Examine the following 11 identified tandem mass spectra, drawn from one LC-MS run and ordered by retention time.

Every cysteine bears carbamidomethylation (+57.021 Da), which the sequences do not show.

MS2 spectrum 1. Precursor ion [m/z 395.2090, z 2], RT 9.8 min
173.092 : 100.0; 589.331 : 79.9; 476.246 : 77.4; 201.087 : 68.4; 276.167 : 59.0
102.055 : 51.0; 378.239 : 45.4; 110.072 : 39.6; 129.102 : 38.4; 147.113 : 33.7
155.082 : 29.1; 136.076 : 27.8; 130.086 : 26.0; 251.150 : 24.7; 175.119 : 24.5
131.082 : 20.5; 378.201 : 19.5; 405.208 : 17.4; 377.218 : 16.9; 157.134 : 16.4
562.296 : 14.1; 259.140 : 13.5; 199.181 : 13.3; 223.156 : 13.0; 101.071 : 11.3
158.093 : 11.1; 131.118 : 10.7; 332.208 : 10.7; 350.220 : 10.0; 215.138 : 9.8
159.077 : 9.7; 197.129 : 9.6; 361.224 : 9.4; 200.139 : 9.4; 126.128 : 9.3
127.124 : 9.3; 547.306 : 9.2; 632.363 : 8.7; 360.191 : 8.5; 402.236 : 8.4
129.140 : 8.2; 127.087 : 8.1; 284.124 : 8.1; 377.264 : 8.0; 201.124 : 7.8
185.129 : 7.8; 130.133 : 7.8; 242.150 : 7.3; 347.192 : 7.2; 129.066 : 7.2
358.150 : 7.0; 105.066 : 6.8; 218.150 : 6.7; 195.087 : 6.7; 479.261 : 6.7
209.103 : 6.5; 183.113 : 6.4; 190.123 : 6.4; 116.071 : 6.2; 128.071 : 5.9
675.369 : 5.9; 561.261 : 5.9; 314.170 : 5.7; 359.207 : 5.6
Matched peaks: 175.119 y1 | 276.167 y2 | 405.208 y3 | 476.246 y4 | 589.331 y5 | 201.087 b2 | 314.170 b3 | 158.093 y1-NH3 | 259.140 y2-NH3 | 173.092 a2 | 102.055 immonium E
Interpretation: AEIAETR
Confidence: 0.98
Modified residues: none
Precursor error: +0.8 ppm
Matched intensity: 43%
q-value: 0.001

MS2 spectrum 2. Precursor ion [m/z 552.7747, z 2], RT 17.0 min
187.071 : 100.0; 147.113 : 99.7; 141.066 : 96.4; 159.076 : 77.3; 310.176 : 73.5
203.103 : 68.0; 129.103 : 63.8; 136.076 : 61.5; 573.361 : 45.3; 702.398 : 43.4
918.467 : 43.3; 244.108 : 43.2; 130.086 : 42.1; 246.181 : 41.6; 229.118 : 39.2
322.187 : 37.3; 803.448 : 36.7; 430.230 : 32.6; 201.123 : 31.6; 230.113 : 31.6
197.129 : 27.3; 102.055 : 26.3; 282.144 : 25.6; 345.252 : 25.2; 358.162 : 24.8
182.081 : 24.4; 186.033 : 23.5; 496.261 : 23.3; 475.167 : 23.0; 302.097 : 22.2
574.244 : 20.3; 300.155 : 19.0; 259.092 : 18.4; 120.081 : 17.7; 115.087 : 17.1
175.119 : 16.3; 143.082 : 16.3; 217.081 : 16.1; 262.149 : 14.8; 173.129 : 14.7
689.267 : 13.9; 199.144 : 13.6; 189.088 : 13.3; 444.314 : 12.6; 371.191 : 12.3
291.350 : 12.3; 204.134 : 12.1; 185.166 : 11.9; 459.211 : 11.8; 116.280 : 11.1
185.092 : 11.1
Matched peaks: 147.113 y1 | 246.181 y2 | 345.252 y3 | 444.314 y4 | 573.361 y5 | 702.398 y6 | 803.448 y7 | 918.467 y8 | 187.071 b2 | 302.097 b3 | 129.103 y1-H2O | 130.086 y1-NH3 | 159.076 a2 | 358.162 internal EEV | 459.211 internal TEEV | 475.167 internal DTEE | 102.055 immonium E
Interpretation: ADDTEEVVVK
Confidence: 0.99
Modified residues: none
Precursor error: +0.2 ppm
Matched intensity: 45%
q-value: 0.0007

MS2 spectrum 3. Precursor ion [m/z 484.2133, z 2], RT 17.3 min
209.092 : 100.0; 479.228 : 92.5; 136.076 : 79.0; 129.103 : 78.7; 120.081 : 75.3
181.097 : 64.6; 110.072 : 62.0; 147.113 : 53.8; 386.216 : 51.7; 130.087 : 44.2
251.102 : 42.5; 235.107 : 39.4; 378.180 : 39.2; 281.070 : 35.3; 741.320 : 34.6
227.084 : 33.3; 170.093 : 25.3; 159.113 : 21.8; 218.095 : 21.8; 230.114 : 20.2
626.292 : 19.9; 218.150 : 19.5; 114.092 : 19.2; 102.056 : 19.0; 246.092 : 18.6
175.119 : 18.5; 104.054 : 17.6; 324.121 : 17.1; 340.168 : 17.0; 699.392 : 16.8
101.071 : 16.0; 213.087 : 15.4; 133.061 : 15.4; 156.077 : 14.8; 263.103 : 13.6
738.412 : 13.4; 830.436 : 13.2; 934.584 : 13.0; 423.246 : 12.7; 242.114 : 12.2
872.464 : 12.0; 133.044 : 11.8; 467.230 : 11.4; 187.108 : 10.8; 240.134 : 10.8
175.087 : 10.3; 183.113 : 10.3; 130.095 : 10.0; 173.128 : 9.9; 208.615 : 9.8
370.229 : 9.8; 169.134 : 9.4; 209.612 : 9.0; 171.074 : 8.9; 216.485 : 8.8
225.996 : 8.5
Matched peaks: 147.113 y1 | 218.150 y2 | 378.180 y3 | 479.228 y4 | 626.292 y5 | 741.320 y6 | 129.103 y1-H2O | 130.087 y1-NH3 | 209.092 b2-H2O | 324.121 b3-H2O | 102.056 a1 | 120.081 immonium F | 133.044 immonium C(cam)
Interpretation: EPDFTCAK
Confidence: 0.99
Modified residues: only the fixed ones
Precursor error: +0.4 ppm
Matched intensity: 40%
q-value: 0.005

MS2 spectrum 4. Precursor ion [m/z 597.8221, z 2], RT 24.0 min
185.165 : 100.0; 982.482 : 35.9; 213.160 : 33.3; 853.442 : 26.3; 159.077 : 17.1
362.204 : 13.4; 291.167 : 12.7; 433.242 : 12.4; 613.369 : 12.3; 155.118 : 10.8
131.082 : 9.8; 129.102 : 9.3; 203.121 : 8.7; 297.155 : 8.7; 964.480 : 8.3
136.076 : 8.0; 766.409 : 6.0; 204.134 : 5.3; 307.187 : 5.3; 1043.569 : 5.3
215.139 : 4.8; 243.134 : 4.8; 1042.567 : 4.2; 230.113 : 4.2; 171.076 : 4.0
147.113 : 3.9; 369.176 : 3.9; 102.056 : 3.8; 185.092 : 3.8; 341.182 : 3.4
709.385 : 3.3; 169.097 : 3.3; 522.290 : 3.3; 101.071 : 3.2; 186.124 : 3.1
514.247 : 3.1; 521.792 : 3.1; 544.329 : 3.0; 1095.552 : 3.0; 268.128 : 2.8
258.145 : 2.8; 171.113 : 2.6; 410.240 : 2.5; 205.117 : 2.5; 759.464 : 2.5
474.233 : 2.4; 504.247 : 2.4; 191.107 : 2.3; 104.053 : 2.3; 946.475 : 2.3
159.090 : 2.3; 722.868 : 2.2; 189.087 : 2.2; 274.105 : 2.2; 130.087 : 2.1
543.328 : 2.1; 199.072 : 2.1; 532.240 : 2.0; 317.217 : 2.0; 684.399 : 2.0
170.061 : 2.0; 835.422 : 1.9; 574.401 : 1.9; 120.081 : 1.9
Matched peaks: 147.113 y1 | 204.134 y2 | 291.167 y3 | 362.204 y4 | 433.242 y5 | 709.385 y7 | 766.409 y8 | 853.442 y9 | 982.482 y10 | 213.160 b2 | 129.102 y1-H2O | 130.087 y1-NH3 | 186.124 y2-H2O | 964.480 y10-H2O | 185.165 a2 | 131.082 internal AS-CO | 159.077 internal AS | 171.113 internal GL | 215.139 internal IE-CO | 230.113 internal AAS | 243.134 internal IE | 258.145 internal SGL | 274.105 internal ESG | 102.056 immonium E | 136.076 immonium Y
Interpretation: VIESGLYAASGK
Confidence: 0.99
Modified residues: none
Precursor error: +0.4 ppm
Matched intensity: 71%
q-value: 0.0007

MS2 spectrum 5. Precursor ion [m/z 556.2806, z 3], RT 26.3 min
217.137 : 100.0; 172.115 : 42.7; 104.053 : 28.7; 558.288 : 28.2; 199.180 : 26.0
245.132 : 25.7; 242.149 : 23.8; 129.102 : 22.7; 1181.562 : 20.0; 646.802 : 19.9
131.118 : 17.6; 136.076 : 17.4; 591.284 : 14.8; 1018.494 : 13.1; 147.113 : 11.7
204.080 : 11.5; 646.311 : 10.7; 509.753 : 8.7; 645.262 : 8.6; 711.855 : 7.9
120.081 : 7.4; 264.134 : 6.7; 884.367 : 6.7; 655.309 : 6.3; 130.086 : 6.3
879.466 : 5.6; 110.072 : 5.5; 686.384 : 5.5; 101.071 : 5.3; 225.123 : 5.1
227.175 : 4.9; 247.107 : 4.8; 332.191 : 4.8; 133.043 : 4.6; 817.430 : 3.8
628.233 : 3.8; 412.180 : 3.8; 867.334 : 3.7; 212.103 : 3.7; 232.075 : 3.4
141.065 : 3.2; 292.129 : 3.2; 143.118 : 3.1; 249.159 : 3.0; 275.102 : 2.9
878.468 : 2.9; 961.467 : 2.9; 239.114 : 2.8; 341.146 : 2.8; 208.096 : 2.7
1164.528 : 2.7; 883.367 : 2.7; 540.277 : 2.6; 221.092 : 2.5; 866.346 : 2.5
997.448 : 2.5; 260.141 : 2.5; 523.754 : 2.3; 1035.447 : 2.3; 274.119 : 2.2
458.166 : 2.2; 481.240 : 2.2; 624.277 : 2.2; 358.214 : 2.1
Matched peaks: 147.113 y1 | 332.191 y3 | 558.288 y5 | 686.384 y6 | 817.430 y7 | 961.467 y9 | 481.240 y9^2 | 1018.494 y10 | 509.753 y10^2 | 1181.562 y11 | 591.284 y11^2 | 655.309 y12^2 | 711.855 y13^2 | 245.132 b2 | 358.214 b3 | 129.102 y1-H2O | 130.086 y1-NH3 | 540.277 y5-H2O | 1164.528 y11-NH3 | 646.311 y12-H2O^2 | 646.802 y12-NH3^2 | 217.137 a2 | 199.180 internal II-CO | 221.092 internal YG | 227.175 internal II | 242.149 internal IQ | 260.141 internal MK | 264.134 internal QY-CO | 292.129 internal QY | 341.146 internal PEN | 412.180 internal PENA | 101.071 immonium Q | 104.053 immonium M | 136.076 immonium Y
Interpretation: MIIQYGGSMKPENAK
Confidence: 0.99
Modified residues: none
Precursor error: -1.1 ppm
Matched intensity: 72%
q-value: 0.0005

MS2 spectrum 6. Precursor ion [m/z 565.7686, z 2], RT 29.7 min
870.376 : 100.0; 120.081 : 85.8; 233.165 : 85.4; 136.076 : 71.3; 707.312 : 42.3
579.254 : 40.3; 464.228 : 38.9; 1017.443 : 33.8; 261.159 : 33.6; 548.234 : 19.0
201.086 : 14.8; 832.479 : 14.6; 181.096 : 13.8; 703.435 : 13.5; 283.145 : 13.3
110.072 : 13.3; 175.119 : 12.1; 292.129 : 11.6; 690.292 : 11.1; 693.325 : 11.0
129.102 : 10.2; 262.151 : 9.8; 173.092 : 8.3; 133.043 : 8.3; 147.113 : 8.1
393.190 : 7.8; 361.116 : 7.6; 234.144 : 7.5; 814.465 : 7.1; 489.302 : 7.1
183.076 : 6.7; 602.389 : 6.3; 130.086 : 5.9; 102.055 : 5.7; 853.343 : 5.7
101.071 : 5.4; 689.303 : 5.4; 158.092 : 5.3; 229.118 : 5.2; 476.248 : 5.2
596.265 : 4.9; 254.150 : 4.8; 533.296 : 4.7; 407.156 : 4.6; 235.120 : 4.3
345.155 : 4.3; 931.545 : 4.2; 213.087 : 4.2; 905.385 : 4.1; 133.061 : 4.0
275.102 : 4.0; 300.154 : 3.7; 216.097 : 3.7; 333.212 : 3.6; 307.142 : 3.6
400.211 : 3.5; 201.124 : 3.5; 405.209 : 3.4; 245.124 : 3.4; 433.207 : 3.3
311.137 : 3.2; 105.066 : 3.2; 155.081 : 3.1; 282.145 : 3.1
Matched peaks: 175.119 y1 | 262.151 y2 | 393.190 y3 | 464.228 y4 | 579.254 y5 | 707.312 y6 | 870.376 y7 | 1017.443 y8 | 261.159 b2 | 158.092 y1-NH3 | 245.124 y2-NH3 | 689.303 y6-H2O | 690.292 y6-NH3 | 345.155 y6-H2O^2 | 853.343 y7-NH3 | 233.165 a2 | 283.145 internal FY-CO | 292.129 internal YQ | 311.137 internal FY | 407.156 internal YQD | 101.071 immonium Q | 120.081 immonium F | 136.076 immonium Y
Interpretation: IFYQDAMSR
Confidence: 0.99
Modified residues: none
Precursor error: +0.0 ppm
Matched intensity: 70%
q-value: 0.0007
Looks chimeric with: EAVETLTQLK [z=2] - 147.113 y1 | 201.086 b2 | 300.154 b3 | 489.302 y4 | 602.389 y5 | 703.435 y6 | 832.479 y7 | 931.545 y8

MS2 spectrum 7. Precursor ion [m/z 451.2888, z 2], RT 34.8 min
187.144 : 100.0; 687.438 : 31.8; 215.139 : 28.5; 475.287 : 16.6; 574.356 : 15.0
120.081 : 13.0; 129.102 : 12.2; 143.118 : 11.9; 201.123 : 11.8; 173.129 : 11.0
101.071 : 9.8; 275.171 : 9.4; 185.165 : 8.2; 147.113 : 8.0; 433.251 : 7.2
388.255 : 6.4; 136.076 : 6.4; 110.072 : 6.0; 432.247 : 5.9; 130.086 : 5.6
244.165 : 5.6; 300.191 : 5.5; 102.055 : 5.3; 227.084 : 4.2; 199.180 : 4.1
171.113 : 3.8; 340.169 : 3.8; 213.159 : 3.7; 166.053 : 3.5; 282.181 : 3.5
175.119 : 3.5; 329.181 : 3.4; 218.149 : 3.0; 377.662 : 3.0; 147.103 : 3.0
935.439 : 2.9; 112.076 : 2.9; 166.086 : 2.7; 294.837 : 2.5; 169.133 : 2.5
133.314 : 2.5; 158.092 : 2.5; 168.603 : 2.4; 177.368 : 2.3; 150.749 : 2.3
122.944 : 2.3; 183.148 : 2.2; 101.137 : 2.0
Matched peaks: 147.113 y1 | 218.149 y2 | 275.171 y3 | 388.255 y4 | 475.287 y5 | 574.356 y6 | 687.438 y7 | 215.139 b2 | 129.102 y1-H2O | 130.086 y1-NH3 | 201.123 y2-NH3 | 187.144 a2 | 143.118 internal LG-CO | 171.113 internal LG | 185.165 internal LV-CO | 213.159 internal LV | 282.181 internal LVS-H2O | 300.191 internal LVS | 329.181 internal SLGA
Interpretation: TLLVSLGAK
Confidence: 0.99
Modified residues: none
Precursor error: -1.5 ppm
Matched intensity: 69%
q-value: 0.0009

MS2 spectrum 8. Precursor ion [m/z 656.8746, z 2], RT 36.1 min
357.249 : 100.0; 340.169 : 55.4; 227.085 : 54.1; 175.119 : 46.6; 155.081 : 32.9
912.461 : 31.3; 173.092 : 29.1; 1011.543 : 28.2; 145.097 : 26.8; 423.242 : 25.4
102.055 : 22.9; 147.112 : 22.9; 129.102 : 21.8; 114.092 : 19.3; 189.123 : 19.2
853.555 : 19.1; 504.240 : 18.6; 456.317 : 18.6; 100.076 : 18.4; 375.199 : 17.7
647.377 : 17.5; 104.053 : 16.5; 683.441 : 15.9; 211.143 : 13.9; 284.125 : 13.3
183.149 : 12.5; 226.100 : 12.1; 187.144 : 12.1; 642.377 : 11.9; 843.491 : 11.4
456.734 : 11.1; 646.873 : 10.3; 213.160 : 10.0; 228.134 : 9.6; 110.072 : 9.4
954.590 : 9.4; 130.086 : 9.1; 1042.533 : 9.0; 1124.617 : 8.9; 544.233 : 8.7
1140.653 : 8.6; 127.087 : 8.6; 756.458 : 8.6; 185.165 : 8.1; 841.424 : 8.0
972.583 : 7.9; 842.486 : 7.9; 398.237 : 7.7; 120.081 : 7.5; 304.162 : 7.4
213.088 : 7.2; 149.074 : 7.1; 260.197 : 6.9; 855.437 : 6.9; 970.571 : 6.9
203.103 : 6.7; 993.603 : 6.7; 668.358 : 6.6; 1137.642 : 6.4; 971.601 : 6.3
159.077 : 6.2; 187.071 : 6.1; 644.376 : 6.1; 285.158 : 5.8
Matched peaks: 147.112 y1 | 260.197 y2 | 357.249 y3 | 456.317 y4 | 683.441 y6 | 853.555 y8 | 954.590 y9 | 1140.653 y11 | 173.092 b2 | 129.102 y1-H2O | 130.086 y1-NH3 | 993.603 y10-H2O | 155.081 b2-H2O | 284.125 b3-H2O | 145.097 a2 | 398.237 internal GINI | 102.055 immonium E
Interpretation: ATEGTGINIVPLK
Confidence: 0.99
Modified residues: none
Precursor error: -3.9 ppm
Matched intensity: 36%
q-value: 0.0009

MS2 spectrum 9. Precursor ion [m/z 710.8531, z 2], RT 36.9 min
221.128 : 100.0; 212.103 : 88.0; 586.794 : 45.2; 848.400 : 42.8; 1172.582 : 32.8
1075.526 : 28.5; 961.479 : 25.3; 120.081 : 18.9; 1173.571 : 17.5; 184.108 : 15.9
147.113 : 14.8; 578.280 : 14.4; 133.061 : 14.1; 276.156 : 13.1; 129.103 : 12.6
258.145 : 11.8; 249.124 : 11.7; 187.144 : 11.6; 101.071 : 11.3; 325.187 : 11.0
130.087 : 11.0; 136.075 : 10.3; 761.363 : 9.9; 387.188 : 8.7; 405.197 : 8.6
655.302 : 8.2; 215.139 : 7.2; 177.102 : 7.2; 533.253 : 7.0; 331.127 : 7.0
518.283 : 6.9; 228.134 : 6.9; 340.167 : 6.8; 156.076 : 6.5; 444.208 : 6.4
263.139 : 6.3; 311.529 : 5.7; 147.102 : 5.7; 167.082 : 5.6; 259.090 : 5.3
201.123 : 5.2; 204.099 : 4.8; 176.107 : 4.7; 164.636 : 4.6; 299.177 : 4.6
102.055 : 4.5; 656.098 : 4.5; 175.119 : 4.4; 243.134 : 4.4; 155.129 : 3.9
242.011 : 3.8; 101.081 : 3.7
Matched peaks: 147.113 y1 | 276.156 y2 | 405.197 y3 | 518.283 y4 | 761.363 y6 | 848.400 y7 | 961.479 y8 | 1075.526 y9 | 1172.582 y10 | 586.794 y10^2 | 249.124 b2 | 129.103 y1-H2O | 130.087 y1-NH3 | 258.145 y2-H2O | 387.188 y3-H2O | 578.280 y10-NH3^2 | 221.128 a2 | 184.108 internal PN-CO | 201.123 internal IS | 212.103 internal PN | 215.139 internal EI-CO | 228.134 internal NI | 243.134 internal EI | 325.187 internal PNI | 331.127 internal SNE | 444.208 internal ISNE | 655.302 internal PNISNE | 102.055 immonium E | 120.081 immonium F
Interpretation: TFPNISNEIEEK
Confidence: 0.99
Modified residues: none
Precursor error: +2.4 ppm
Matched intensity: 78%
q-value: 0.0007

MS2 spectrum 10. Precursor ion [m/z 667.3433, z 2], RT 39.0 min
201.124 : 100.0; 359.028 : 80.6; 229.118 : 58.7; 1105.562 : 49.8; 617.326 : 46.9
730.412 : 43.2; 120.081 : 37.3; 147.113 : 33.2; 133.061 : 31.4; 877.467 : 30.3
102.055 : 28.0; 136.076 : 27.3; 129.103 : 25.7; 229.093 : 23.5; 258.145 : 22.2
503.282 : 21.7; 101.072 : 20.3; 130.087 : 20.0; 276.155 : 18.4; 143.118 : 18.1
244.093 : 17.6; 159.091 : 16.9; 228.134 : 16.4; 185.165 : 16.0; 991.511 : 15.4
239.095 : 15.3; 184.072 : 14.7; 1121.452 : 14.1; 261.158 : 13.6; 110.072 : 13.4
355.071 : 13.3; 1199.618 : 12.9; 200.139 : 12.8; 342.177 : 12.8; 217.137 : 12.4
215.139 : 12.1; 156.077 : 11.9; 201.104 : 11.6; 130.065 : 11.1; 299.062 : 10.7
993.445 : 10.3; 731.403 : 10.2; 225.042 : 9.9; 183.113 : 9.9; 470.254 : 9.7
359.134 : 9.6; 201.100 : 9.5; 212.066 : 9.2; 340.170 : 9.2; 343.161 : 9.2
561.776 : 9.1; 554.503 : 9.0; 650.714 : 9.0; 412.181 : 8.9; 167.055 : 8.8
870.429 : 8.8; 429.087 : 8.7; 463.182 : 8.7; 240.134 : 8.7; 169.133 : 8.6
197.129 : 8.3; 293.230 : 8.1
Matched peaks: 147.113 y1 | 276.155 y2 | 503.282 y4 | 617.326 y5 | 730.412 y6 | 991.511 y8 | 1105.562 y9 | 229.118 b2 | 343.161 b3 | 129.103 y1-H2O | 130.087 y1-NH3 | 258.145 y2-H2O | 201.124 a2 | 200.139 internal LN-CO | 201.100 internal NN-CO | 228.134 internal LN | 229.093 internal NN | 244.093 internal EN | 261.158 internal FL | 342.177 internal LNN | 102.055 immonium E | 120.081 immonium F
Interpretation: VENNFLNNLEK
Confidence: 0.99
Modified residues: none
Precursor error: +3.5 ppm
Matched intensity: 52%
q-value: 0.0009

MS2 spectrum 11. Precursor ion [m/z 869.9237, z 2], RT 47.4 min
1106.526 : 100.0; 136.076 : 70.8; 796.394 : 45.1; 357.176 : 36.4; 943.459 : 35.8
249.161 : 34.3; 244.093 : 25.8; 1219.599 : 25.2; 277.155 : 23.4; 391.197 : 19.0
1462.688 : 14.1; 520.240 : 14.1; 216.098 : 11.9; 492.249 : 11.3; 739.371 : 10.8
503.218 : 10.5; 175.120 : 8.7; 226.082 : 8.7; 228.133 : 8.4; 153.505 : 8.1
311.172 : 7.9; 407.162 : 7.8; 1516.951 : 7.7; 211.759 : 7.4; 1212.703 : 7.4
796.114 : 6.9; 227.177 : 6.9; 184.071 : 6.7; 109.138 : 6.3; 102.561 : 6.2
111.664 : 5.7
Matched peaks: 175.120 y1 | 739.371 y7 | 1106.526 y10 | 1219.599 y11 | 1462.688 y13 | 277.155 b2 | 391.197 b3 | 520.240 b4 | 796.394 b6 | 943.459 b7 | 503.218 b4-NH3 | 249.161 a2 | 492.249 a4 | 216.098 internal NE-CO | 226.082 internal NE-H2O | 228.133 internal LN | 244.093 internal NE | 357.176 internal LNE | 136.076 immonium Y
Interpretation: YLNEIYFGSGSYGIR
Confidence: 0.99
Modified residues: none
Precursor error: -1.9 ppm
Matched intensity: 86%
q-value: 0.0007

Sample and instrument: The digestion used trypsin. Which instrument and fragmentation? Q Exactive HF and HCD.